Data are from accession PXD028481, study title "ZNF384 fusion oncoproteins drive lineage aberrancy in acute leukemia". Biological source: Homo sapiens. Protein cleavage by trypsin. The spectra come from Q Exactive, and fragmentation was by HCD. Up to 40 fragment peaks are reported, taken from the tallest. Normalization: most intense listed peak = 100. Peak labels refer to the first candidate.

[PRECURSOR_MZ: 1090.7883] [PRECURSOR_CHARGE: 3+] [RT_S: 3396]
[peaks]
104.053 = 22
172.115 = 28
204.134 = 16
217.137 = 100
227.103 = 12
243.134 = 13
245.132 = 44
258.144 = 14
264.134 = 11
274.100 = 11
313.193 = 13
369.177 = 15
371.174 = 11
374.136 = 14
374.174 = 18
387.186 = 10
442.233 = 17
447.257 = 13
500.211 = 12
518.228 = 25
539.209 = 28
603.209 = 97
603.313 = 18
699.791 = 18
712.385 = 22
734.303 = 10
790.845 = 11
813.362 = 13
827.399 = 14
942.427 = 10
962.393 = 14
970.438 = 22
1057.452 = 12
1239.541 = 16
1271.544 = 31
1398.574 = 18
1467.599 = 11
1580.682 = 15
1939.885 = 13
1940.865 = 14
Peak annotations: 217.137 = a2; 603.209 = PEM[+15.9949]ND internal; 245.132 = b2; 1271.544 = y22-98^2; 518.228 = b5; 970.438 = y17-98^2; 104.053 = immonium M; 1398.574 = y12; 374.174 = b3; 699.791 = y12^2; 204.134 = y2; 1580.682 = y14-98; 258.144 = SGL internal; 374.136 = PEM[+15.9949] internal; 962.393 = y16-17^2; 827.399 = y7; 447.257 = y4; 243.134 = LE internal; 227.103 = PE internal; 1057.452 = y9; 500.211 = b5-18; 1467.599 = y13-98; 790.845 = y14-98^2; 274.100 = ESG internal; 387.186 = LESG internal; 734.303 = y13-98^2; 942.427 = y8
Candidate peptides:
1. MLESGLPEM[+15.9949]NDPYVLS[+79.9663]PEDDDDHQKDGK | 99%
Chemical formula: C133H205N34O56PS2
Calculated monoisotopic mass: 3269.3418 Da
Error: +0.4 ppm
Explained intensity: 74%
Cleavages seen: 9 of 27
Source protein: Zinc finger protein 384 (ZNF384, Q8TF68)
Organism: Homo sapiens
Observed mass: 3269.343 Da
Order not shown by the fragments: M1-L2, S4-G5, L6-S16, P17-D19, D22-Q24, K25-D26, G27-K28